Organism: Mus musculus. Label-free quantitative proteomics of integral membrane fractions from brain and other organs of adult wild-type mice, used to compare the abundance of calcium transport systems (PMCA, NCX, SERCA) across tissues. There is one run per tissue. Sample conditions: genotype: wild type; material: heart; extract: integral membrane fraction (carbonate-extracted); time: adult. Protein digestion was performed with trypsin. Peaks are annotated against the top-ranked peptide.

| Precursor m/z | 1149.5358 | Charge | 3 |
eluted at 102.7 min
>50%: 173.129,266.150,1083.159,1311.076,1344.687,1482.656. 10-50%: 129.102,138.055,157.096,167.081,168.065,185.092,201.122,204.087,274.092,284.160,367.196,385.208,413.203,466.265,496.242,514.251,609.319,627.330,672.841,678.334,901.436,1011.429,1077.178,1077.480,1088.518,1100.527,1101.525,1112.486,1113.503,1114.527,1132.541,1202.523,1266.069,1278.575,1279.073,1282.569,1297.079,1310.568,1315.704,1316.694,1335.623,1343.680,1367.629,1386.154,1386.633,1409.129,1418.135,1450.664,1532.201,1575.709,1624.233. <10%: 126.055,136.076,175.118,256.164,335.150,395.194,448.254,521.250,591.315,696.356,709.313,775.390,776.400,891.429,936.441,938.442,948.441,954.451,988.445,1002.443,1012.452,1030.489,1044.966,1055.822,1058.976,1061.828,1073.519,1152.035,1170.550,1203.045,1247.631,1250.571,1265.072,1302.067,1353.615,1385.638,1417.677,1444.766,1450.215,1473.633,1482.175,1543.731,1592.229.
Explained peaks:
- 173.129: a2
- 175.118: y1
- 201.122: b2
- 335.150: y2
- 367.196: b4-H2O
- 385.208: b4
- 466.265: b5-H2O
- 521.250: y4
- 696.356: b7-H2O
- 1011.429: y8
- 1112.486: y9
- 1278.575: y23-CH4SO^2
- 1302.067: y23-NH3^2
- 1310.568: y23^2
- 1409.129: y25-NH3^2
- 1473.633: y26-NH3^2
- 1482.175: y26^2
Ranked matches:
1) SLPSVETLGC[Carbamidomethyl]TS[Formyl]VIC[Carbamidomethyl]SDKTGTLTTNQM[Oxidation]SVC[Carbamidomethyl]R, 0.10
2) SLPSVETLGC[Carbamidomethyl]TSVIC[Carbamidomethyl]S[Formyl]DKTGTLTTNQM[Oxidation]SVC[Carbamidomethyl]R, 0.10
3) SLPSVETLGC[Carbamidomethyl]T[Formyl]SVIC[Carbamidomethyl]SDKTGTLTTNQM[Oxidation]SVC[Carbamidomethyl]R, 0.05
4) SLPSVETLGC[Carbamidomethyl]TSVIC[Carbamidomethyl]SDKT[Formyl]GTLTTNQM[Oxidation]SVC[Carbamidomethyl]R, 0.05
Same sequence; the site is what is uncertain.
Measured neutral mass: 3445.586 Da